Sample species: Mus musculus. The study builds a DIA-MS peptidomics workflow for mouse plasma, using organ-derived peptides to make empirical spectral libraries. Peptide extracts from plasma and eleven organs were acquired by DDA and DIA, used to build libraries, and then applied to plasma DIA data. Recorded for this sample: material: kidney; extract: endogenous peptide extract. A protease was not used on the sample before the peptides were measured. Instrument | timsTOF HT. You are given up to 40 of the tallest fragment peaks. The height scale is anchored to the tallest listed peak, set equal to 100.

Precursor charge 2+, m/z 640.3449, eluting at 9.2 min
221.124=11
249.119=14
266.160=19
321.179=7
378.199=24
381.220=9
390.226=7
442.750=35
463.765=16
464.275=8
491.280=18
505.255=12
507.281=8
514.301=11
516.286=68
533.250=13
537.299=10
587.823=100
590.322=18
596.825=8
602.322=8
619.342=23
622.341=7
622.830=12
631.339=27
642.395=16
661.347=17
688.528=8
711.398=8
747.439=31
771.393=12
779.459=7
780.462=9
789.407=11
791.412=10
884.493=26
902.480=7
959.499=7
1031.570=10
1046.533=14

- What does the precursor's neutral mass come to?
  1278.675 Da; that is (m/z − 1.00728) times 2.

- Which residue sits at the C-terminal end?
  S = serine.

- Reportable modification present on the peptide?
  Nope.

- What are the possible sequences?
  TFFHKQLGSKS (99%)

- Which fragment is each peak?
  - y3, 321.179
- y4, 378.199
- y5, 491.280
- y6, 619.342
- y7, 747.439
- y8, 884.493
- y8++, 442.750
- y9, 1031.570
- y9++, 516.286
- b2, 249.119
- b4, 533.250
- b5, 661.347
- b6, 789.407
- b7, 902.480
- b8, 959.499
- b9, 1046.533
- b10++, 587.823
- y6-NH3, 602.322
- y9-H2O++, 507.281
- b6-H2O, 771.393
- a2, 221.124
- a4, 505.255
- precursor-H2O++, 631.339
- int HK, 266.160

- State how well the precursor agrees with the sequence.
  The m/z calculates to 640.3433, so the error is +2.5 ppm.

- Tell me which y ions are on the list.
  y3, y4, y5, y6, y7, y8 and y9.

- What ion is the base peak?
  mz=587.823; ion=b10++; description=the first 10 residues (TFFHKQLGSK), charge 2+

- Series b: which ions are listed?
  b2, b4, b5, b6, b7, b8, b9 and b10.